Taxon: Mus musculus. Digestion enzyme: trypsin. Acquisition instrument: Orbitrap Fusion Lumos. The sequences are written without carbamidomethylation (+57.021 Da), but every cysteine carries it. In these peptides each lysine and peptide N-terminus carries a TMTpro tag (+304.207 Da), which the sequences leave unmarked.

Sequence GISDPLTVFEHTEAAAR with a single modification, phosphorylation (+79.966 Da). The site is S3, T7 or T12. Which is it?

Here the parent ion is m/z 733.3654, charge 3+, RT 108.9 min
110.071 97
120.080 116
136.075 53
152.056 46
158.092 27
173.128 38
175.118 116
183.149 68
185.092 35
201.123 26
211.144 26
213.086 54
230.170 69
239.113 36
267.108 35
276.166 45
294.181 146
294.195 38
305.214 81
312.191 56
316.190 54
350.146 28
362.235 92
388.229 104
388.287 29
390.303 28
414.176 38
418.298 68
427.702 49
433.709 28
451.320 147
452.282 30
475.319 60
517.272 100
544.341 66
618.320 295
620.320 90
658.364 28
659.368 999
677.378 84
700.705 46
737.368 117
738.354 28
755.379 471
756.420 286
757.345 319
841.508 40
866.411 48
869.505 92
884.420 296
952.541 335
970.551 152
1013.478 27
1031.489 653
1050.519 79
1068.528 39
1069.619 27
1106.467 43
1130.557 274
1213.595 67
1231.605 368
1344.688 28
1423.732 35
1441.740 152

S3 carries the modification: GIS(ph)DPLTVFEHTEAAAR. The site that agrees with b(4) at 757.345, y(11) at 1231.605 and y(13) at 1441.740 is S3 and not T7. A fit to y(7) at 755.379, y(9) at 1031.489 and y(11) at 1231.605 is obtained with S3 and not with T12.

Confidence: 99%
Peaks accounted for: b(4)-H3PO4 at 659.368, y(9) at 1031.489, y(7) at 755.379, y(11) at 1231.605, b(4) at 757.345, y(8) at 884.420, y(6) at 618.320, b(5)-H3PO4 at 756.420, y(10) at 1130.557, b(7)-H3PO4 at 970.551, y(13) at 1441.740, internal PLT-H2O at 294.181, y(7)-H2O at 737.368, y(1) at 175.118, imm. F at 120.080, y(4) at 388.229, y(5) at 517.272, imm. H at 110.071, b(1) at 362.235, b(6)-H3PO4 at 869.505, cleaved tag at 305.214, b(7)-H2O at 1050.519, internal PL-CO at 183.149, y(11)-H2O at 1213.595, b(3)-H3PO4 at 544.341, b(2) at 475.319, internal PLT at 312.191, internal DP at 213.086, y(8)-H2O at 866.411, parent-H3PO4+++ at 700.705, b(7) at 1068.528, internal FEH at 414.176, internal TV-CO at 173.128, internal HT at 239.113, internal EH at 267.108, y(13)-H2O at 1423.732, internal DP-CO at 185.092, y(12) at 1344.688, y(7)-NH3 at 738.354, y(8)-H2O++ at 433.709, y(1)-NH3 at 158.092, y(9)-H2O at 1013.478, b(8)-H3PO4 at 1069.619, internal TV at 201.123, internal PL at 211.144